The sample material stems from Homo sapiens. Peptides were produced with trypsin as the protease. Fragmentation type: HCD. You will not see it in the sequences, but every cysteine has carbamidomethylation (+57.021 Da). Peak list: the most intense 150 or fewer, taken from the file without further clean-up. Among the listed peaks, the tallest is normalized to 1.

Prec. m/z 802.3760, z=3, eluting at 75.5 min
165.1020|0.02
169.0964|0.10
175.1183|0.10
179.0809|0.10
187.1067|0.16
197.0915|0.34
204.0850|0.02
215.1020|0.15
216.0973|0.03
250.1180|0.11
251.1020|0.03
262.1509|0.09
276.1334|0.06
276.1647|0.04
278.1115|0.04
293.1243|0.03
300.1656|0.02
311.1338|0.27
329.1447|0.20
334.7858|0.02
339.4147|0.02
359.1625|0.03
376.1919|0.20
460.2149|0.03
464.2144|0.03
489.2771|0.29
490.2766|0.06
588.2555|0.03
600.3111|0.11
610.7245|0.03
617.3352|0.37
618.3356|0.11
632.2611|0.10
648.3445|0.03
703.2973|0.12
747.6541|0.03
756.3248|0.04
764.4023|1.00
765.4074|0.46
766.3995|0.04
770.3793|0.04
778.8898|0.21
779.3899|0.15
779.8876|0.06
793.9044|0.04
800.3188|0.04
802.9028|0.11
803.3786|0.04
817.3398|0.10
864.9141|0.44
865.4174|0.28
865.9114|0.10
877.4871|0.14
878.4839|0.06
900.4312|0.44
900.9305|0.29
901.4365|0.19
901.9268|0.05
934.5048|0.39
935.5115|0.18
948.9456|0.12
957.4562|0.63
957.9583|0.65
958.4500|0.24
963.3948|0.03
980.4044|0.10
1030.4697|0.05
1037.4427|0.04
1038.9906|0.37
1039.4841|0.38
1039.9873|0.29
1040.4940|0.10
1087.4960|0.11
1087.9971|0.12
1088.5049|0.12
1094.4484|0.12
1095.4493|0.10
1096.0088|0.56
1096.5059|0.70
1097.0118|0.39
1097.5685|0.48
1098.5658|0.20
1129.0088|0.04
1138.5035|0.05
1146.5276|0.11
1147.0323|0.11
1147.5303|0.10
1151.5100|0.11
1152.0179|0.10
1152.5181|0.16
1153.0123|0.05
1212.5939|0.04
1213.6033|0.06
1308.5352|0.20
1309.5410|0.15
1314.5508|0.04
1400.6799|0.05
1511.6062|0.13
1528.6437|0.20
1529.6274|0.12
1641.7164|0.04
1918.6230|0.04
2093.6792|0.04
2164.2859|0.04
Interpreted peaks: 175.12 (y1); 262.15 (y2); 376.19 (y3); 489.28 (y4); 617.34 (y5); 764.40 (y6); 877.49 (y7); 934.50 (y8); 1097.57 (y9); 1212.59 (y10); 1400.68 (y12); 778.89 (y13++); 864.91 (y15++); 900.43 (y16++); 957.46 (y17++); 1038.99 (y18++); 1096.01 (y19++); 1146.53 (y20++); 215.10 (b2); 329.14 (b3); 1308.54 (b12); 1528.64 (b14); 1641.72 (b15); 359.16 (y3-NH3); 600.31 (y5-NH3); 300.17 (y5-H2O++); 770.38 (y13-NH3++); 948.95 (y17-NH3++); 1030.47 (y18-NH3++); 1087.50 (y19-NH3++); 197.09 (b2-H2O); 311.13 (b3-H2O); 588.26 (b11-H2O++); 1511.61 (b14-NH3); 187.11 (a2); 216.10 (TN internal); 250.12 (NY-CO internal); 276.13 (FQ internal); 278.11 (NY internal); 460.21 (DRST internal); 490.28 (y4 isotope); 618.34 (y5 isotope); 765.41 (y6 isotope); 779.39 (y13++ isotope); 779.89 (y13++ 2nd isotope); 865.42 (y15++ isotope); 865.91 (y15++ 2nd isotope); 878.48 (y7 isotope); 900.93 (y16++ isotope); 901.44 (y16++ 2nd isotope); 935.51 (y8 isotope); 957.96 (y17++ isotope); 1039.48 (y18++ isotope); 1039.99 (y18++ 2nd isotope); 1040.49 (y18++ 3rd isotope); 1088.00 (y19-NH3++ isotope); 1088.50 (y19-NH3++ 2nd isotope); 1096.51 (y19++ isotope); 1097.01 (y19++ 2nd isotope); 1098.57 (y9 isotope); 1147.03 (y20++ isotope); 1147.53 (y20++ 2nd isotope); 1309.54 (b12 isotope)
Rank 1: [Acetyl]-ATNYNAGDRSTDYGIFQINSR (confident, 99%)
Molecular formula: C102H153N31O37; Monoisotopic mass: 2404.1044 Da; Error: +0.7 ppm; Intensity explained: 84%; From protein: Lysozyme C (LYZ, P61626); Position in protein: 60-80; Measured neutral mass: 2404.106 Da